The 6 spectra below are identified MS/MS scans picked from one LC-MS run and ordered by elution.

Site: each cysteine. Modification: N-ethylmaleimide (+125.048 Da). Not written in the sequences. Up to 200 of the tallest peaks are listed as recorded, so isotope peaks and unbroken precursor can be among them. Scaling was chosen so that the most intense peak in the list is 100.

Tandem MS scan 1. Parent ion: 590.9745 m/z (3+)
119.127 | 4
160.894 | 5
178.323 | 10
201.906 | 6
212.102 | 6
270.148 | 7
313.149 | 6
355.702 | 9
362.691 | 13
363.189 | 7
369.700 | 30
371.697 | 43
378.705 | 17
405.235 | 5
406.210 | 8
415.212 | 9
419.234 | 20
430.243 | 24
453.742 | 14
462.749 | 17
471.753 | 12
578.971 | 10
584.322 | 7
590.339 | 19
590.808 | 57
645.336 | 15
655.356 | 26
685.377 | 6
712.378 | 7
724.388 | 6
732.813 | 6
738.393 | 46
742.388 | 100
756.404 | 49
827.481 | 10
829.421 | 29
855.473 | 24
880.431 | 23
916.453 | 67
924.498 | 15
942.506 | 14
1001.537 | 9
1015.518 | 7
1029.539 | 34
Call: RPATASATVSSPNTPASR (90%)
Ion assignments:
y4+	430.243
y6+	645.336
y7+	742.388
y7++	371.697
y8+	829.421
y8++	415.212
y9+	916.453
y10+	1015.518
b6+	584.322
b7+	655.356
b8+	756.404
b8++	378.705
b9+	855.473
b10+	942.506
b10++	471.753
b11+	1029.539
y7-H2O++	362.691
y8-H2O++	406.210
b8-H2O+	738.393
b8-H2O++	369.700
b9-H2O++	419.234
b10-H2O+	924.498
b10-H2O++	462.749
a9+	827.481
a11+	1001.537
internal-PN	212.102
internal-PAT	270.148
y7-H2O++ isotope	363.189

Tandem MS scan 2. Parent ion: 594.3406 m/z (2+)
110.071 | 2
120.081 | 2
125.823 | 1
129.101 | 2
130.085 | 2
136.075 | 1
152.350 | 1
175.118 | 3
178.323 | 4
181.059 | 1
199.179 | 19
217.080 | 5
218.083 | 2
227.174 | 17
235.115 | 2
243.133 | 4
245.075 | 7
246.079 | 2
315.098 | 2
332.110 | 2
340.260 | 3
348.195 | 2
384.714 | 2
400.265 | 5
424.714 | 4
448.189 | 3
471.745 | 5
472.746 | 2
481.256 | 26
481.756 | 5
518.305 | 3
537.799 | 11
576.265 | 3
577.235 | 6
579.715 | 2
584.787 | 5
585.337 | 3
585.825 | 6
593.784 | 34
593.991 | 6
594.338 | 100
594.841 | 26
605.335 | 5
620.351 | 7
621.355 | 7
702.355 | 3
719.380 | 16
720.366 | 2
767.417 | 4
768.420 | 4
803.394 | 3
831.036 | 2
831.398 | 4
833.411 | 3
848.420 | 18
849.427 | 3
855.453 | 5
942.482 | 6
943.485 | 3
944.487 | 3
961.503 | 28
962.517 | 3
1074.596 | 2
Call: LLLENSTNRK (99%)
Ion assignments:
y4+	518.305
y5+	605.335
y6+	719.380
y7+	848.420
y7++	424.714
y8+	961.503
y8++	481.256
y9+	1074.596
y9++	537.799
b2+	227.174
b3+	340.260
y1-H2O+	129.101
y1-NH3+	130.085
y6-NH3+	702.355
y7-NH3+	831.398
y8-NH3+	944.487
a2+	199.179
parent-H2O++	585.337
parent-NH3++	585.825
parent++	594.338
internal-LE	243.133
y8++ isotope	481.756
parent++ isotope	594.841
y7+ isotope	849.427

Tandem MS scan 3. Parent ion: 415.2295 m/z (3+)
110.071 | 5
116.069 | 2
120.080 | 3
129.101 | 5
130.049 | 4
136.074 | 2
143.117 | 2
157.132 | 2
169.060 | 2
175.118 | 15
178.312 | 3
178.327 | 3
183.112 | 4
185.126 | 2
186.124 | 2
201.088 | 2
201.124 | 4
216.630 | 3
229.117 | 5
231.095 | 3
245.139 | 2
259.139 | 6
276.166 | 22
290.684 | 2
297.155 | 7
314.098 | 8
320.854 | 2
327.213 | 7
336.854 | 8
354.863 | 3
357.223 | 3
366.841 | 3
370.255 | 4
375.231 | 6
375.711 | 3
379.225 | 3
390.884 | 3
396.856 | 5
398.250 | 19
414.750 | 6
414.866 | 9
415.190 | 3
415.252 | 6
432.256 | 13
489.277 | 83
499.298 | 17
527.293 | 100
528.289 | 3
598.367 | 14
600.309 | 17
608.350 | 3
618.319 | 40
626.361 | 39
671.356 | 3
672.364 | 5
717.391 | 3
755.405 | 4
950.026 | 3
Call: RGLAEVEGGVTR (99%)
Ion assignments:
y1+	175.118
y2+	276.166
y3+	375.231
y4+	432.256
y4++	216.630
y5+	489.277
y5++	245.139
y6+	618.319
y7+	717.391
b3+	327.213
b4+	398.250
b5+	527.293
b6+	626.361
b7+	755.405
y2-NH3+	259.139
y3-H2O+	357.223
y6-H2O+	600.309
b6-H2O+	608.350
a4+	370.255
a5+	499.298
a6+	598.367
internal-LA-CO	157.132
internal-VT-H2O	183.112
internal-LA	185.126
internal-AE	201.088
internal-VT	201.124
internal-EV	229.117

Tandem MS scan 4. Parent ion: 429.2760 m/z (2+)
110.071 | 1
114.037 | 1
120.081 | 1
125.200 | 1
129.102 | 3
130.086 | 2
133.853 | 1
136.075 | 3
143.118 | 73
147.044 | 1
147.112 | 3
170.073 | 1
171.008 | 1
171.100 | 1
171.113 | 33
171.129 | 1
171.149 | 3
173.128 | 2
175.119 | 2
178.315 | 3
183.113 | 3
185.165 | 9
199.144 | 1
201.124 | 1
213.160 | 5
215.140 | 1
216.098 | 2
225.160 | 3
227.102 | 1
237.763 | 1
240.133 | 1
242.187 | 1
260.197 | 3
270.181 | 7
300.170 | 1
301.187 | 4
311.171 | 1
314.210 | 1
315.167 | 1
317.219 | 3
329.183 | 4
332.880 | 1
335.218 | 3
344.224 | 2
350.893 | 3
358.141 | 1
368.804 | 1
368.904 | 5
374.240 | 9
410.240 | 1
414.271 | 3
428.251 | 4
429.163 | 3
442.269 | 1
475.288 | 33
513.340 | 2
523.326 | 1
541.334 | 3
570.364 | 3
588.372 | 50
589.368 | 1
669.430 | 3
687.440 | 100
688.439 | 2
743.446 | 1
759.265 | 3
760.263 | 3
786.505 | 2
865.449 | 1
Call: AVVLTGGIK (99%)
Ion assignments:
y1+	147.112
y2+	260.197
y3+	317.219
y4+	374.240
y5+	475.288
y6+	588.372
y7+	687.440
y7++	344.224
y8+	786.505
b2+	171.113
b3+	270.181
b6+	541.334
y1-H2O+	129.102
y1-NH3+	130.086
y6-H2O+	570.364
y7-H2O+	669.430
y7-H2O++	335.218
b6-H2O+	523.326
a2+	143.118
a3+	242.187
a6+	513.340
internal-VV-CO	171.149
internal-VL-CO	185.165
internal-VV	199.144
internal-VL	213.160
internal-LT	215.140
internal-TGG	216.098
internal-VLT	314.210
internal-LTGG	329.183
y7+ isotope	688.439

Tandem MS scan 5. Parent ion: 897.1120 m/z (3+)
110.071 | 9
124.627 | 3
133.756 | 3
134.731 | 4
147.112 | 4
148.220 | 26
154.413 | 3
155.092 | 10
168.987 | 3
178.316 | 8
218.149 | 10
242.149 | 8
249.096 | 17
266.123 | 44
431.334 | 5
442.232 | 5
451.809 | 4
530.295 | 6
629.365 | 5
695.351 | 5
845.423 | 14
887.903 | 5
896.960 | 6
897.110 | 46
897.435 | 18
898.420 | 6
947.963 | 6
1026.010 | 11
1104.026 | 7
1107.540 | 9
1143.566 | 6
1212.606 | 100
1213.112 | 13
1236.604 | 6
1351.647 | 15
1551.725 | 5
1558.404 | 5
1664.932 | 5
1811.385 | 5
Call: HQPLYGVVQYDFVAERPDELDAK (90%)
Ion assignments:
y1+	147.112
y2+	218.149
y10+	1143.566
y12++	695.351
y16++	947.963
y18++	1026.010
y19++	1107.540
y21++	1212.606
b2+	266.123
b21++	1236.604
b2-NH3+	249.096
parent+++	897.110
internal-PLYGV	530.295
internal-PLYGVV	629.365
H immonium	110.071
y21++ isotope	1213.112

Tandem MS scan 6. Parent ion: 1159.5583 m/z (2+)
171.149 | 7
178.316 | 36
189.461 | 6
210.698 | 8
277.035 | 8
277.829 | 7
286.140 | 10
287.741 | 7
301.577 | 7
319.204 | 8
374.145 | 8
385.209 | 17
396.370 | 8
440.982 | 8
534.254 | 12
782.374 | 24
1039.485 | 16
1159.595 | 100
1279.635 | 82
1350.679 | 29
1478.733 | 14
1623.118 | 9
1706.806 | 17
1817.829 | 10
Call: VVGEVQCGAAPTWLTFSQDGK (90%)
Ion assignments:
y5+	534.254
y7+	782.374
y11+	1279.635
y12+	1350.679
y14+	1478.733
y15+	1706.806
b4+	385.209
b10+	1039.485
y16-NH3+	1817.829
a2+	171.149
internal-VGE	286.140

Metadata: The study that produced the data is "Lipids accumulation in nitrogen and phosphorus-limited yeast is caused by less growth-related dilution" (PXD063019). Organisms in this study: Yarrowia lipolytica and Rhodotorula toruloides. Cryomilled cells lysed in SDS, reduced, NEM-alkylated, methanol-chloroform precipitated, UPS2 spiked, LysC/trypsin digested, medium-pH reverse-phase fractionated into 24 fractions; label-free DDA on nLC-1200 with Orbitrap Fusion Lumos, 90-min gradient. The sample: strain: IFO0880; material: cells; method: label-free data-dependent acquisition, Orbitrap Fusion Lumos. Cleavage enzyme: trypsin. Fragmented by HCD.